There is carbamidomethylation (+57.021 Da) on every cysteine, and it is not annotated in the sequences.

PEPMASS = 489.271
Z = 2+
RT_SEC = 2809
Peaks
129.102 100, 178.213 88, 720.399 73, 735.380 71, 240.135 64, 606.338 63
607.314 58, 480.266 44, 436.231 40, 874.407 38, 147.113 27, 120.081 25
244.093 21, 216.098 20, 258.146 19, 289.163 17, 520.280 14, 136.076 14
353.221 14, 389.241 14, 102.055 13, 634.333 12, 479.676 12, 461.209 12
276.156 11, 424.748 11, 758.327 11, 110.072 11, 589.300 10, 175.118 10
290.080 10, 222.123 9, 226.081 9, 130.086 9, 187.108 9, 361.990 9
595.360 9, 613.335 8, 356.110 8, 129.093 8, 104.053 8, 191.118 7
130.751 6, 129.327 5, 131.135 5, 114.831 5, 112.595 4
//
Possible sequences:
  EKISMLEK [99%]
PTMs: none | Monoisotopic mass: 976.5263 Da | Explained intensity: 47% | Cleavages seen: 7 of 7 | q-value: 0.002
Marked peaks: 147.113 y1 | 276.156 y2 | 389.241 y3 | 520.280 y4 | 607.314 y5 | 720.399 y6 | 424.748 y7++ | 258.146 b2 | 589.300 b5 | 129.102 y1-H2O | 130.086 y1-NH3 | 240.135 b2-H2O | 353.221 b3-H2O | 102.055 a1 | 480.266 precursor-H2O++ | 461.209 internal-SMLE | 104.053 Imm-M

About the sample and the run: Sampled organism(s): Macaca mulatta. Experimental condition: material: depleted plasma; health: cortical injury of primary motor cortex; time: 14 days after injury (before second infusion). Cleaved with trypsin. Spectra were acquired by HCD fragmentation; the instrument was Orbitrap Fusion Lumos.